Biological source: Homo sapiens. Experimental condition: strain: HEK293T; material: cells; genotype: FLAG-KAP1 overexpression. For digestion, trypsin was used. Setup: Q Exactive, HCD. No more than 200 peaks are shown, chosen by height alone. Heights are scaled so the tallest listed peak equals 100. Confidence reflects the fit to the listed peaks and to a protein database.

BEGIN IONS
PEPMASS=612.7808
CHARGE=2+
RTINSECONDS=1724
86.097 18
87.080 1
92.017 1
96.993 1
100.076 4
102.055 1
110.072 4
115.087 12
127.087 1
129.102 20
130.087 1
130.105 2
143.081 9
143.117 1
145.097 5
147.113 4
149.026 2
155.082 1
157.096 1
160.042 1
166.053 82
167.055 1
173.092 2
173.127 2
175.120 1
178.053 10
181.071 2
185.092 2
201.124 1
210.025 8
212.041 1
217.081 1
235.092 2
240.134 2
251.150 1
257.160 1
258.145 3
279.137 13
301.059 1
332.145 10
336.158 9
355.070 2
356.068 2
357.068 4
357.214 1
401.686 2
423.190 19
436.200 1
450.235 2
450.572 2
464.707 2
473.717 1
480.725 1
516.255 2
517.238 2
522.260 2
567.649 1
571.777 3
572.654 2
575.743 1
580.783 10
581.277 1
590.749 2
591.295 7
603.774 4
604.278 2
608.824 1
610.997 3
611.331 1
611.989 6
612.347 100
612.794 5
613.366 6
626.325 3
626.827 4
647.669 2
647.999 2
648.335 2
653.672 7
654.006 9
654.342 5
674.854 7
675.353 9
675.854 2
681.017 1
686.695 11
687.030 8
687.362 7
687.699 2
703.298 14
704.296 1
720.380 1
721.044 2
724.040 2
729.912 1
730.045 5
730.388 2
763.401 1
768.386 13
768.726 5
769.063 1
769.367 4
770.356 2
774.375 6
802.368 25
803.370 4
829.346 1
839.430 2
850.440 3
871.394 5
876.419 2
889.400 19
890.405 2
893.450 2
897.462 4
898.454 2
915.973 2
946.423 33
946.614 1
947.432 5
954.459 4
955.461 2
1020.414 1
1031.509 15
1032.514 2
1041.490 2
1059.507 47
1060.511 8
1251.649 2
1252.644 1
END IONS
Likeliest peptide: SRSGEGEVSGLM(ox)
Match confidence: near certain, 99%
Elemental formula: C47H81N15O21S
Precursor mass error: +1.5 ppm
Matched intensity: 46%
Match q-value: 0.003
Source protein: Transcription intermediary factor 1-beta (TRIM28, Q13263)
Protein's organism: Homo sapiens
Peptide ends: one end was not made by the enzyme
Order taken from the database: S1-E5, G6-E7
Fragment assignments: y1 (166.053) | y2 (279.137) | y3 (336.158) | y4 (423.190) | y5 (522.260) | b5 (517.238) | b7 (703.298) | b8 (802.368) | b8²⁺ (401.686) | b9 (889.400) | b10 (946.423) | b10²⁺ (473.717) | b11 (1059.507) | b9-H2O (871.394) | b9-H2O²⁺ (436.200) | b10-H2O²⁺ (464.707) | b11-H2O (1041.490) | a8 (774.375) | a11 (1031.509) | parent-CH4SO²⁺ (580.783) | parent-H2O²⁺ (603.774) | internal-SGL-H2O (240.134) | internal-SGL (258.145) | internal-VSGL (357.214) | immonium L/I (86.097) | immonium E (102.055) | y1 13C (167.055) | parent-H2O²⁺ 13C (604.278) | b7 13C (704.296) | b8 13C (803.370) | b9 13C (890.405) | b10 13C (947.432) | a11 13C (1032.514) | b11 13C (1060.511)